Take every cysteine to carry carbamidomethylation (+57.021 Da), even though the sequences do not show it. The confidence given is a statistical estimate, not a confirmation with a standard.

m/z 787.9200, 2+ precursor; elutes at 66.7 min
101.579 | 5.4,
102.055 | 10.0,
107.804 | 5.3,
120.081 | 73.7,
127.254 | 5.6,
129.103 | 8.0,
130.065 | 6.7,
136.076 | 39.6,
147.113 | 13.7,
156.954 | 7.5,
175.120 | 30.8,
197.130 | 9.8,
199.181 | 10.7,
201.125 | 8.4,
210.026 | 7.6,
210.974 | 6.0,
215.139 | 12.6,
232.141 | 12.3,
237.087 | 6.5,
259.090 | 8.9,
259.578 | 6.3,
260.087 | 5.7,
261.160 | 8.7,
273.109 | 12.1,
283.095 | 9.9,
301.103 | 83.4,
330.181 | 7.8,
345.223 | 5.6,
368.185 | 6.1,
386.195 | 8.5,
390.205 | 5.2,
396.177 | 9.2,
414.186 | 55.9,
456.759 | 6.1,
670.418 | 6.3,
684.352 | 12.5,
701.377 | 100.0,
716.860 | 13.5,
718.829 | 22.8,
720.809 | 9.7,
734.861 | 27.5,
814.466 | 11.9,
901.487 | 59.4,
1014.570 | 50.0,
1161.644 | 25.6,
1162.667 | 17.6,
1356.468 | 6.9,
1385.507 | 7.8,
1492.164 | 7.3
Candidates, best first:
1) (ac)-EELFLSIPCVLGR | almost certain
Backbone bonds with an ion: 9 of 12; Protein's organism: Homo sapiens; Measured neutral mass: 1573.825 Da; Residues whose order the peaks leave open: E1-E2, P8-V10
Annotation: 175.120 is y1, 232.141 is y2, 345.223 is y3, 701.377 is y6, 814.466 is y7, 901.487 is y8, 1014.570 is y9, 1161.644 is y10, 301.103 is b2, 414.186 is b3, 684.352 is y6-NH3, 283.095 is b2-H2O, 396.177 is b3-H2O, 273.109 is a2, 386.195 is a3, 201.125 is internal LS, 261.160 is internal LF, 102.055 is E immonium, 120.081 is F immonium

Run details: The sample material stems from Homo sapiens. Experimental condition: material: ejaculated spermatozoa. Digestion: trypsin. The experiment used HCD for fragmentation.